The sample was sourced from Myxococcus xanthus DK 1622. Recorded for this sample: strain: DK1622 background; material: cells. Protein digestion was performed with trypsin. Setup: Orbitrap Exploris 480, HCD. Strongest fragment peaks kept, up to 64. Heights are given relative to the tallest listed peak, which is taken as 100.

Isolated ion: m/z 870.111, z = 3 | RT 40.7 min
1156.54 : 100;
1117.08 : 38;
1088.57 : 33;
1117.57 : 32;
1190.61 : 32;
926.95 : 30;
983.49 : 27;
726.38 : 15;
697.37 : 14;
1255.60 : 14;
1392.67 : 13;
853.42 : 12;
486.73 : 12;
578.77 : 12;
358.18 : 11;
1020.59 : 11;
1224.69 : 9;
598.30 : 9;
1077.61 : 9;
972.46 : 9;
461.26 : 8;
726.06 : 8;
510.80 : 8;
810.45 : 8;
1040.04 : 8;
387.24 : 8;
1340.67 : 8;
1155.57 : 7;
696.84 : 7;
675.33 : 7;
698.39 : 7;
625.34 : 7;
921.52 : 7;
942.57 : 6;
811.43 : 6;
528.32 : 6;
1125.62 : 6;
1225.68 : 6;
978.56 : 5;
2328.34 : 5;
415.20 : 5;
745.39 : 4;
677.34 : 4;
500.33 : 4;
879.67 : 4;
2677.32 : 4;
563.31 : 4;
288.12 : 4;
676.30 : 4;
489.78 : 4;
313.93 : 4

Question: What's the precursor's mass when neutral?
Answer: Result 2607.311 Da; calc: (m/z − 1.00728) × 3.

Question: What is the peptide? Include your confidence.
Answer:
#1 EVFGPLLFDVVHVPSPAEEGGWAR [confident, 99%]

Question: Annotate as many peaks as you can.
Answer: 358.18 (b(3)-H2O+), 415.20 (b(4)-H2O+), 486.73 (y(9)++), 578.77 (y(11)++), 625.34 (b(6)-H2O+), 675.33 (y(6)+), 696.84 (y(13)++), 853.42 (y(16)++), 926.95 (y(17)++), 972.46 (y(9)+), 983.49 (y(18)++), 1040.04 (y(19)++), 1088.57 (y(20)++), 1117.08 (y(21)++), 1117.57 (b(10)+), 1156.54 (y(11)+), 1190.61 (y(22)++), 1255.60 (y(12)+), 1392.67 (y(13)+)

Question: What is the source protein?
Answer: Adenosylmethionine-8-amino-7-oxononanoate aminotransferase (bioA, Q1DFH5), residues 177 to 200.

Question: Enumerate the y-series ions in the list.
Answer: y6, y9, y11, y12, y13, y16, y17, y18, y19, y20, y21 and y22.

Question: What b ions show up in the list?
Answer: b10.